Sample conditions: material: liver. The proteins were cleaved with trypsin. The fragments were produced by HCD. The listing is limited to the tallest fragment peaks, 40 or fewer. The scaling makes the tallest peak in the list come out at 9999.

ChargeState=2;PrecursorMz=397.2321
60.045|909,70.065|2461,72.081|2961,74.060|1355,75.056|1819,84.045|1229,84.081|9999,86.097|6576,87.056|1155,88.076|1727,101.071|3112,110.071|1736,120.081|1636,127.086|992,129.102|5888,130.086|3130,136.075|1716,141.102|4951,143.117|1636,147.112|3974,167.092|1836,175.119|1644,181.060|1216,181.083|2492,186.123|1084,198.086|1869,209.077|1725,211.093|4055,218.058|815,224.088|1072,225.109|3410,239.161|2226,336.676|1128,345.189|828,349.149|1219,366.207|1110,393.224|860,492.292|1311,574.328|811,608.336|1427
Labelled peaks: no assignments
Peptide call: no peptide assigned
Observed mass: 792.450 Da